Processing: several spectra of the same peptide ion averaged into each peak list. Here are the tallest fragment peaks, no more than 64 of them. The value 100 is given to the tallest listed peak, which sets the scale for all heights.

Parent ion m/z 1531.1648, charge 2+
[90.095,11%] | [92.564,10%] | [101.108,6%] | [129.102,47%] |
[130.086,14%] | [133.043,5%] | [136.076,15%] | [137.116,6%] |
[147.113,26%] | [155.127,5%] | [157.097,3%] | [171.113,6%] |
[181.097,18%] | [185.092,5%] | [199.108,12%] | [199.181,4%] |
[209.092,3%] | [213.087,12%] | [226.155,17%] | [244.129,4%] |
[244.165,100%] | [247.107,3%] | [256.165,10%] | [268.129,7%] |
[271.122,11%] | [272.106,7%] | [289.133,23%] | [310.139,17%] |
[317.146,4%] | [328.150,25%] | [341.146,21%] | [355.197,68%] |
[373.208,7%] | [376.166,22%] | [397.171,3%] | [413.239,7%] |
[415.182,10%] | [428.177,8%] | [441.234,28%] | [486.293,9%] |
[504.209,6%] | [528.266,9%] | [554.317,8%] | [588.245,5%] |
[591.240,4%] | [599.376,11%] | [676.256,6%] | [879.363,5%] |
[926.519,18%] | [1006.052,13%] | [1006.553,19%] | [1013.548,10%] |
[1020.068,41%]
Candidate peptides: {"C[Carbamidomethyl]KSPDQYGDNC[Carbamidomethyl]EVCGATYSPTELIEPK": "high, 90%"}
Mods: carbamidomethylation on C1 and carbamidomethylation on C11; Bonds covered: 11 of 26; Species: Escherichia coli; Order not shown by the fragments: C1-K2, P4-D5, Q6-Y7, G8-Y18, P20-E22
Explained peaks: [(101.108, "immonium K"), (129.102, "y1-H2O+"), (130.086, "y1-NH3+"), (133.043, "a1+"), (136.076, "immonium Y"), (147.113, "y1+"), (157.097, "int(SP-CO)"), (171.113, "int(PT-CO)"), (181.097, "int(PT-H2O)"), (185.092, "int(SP)"), (199.108, "int(PT)"), (213.087, "int(PD)"), (226.155, "y2-H2O+"), (244.165, "y2+"), (271.122, "b2-H2O+"), (272.106, "b2-NH3+"), (289.133, "b2+"), (310.139, "int(PTE-H2O)"), (328.150, "int(PTE)"), (341.146, "int(PDQ)"), (355.197, "y3-H2O+"), (373.208, "y3+"), (376.166, "b3+"), (415.182, "int(SPTE)"), (428.177, "int(SPDQ)"), (441.234, "int(PTEL)"), (486.293, "y4+"), (504.209, "int(PDQY)"), (554.317, "int(PTELI)"), (588.245, "b5+"), (599.376, "y5+"), (676.256, "int(PDQYGD)"), (879.363, "b7+"), (926.519, "y8+"), (1013.548, "y9+")]

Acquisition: The biological material was derived from Escherichia coli. The method of fragmentation was HCD.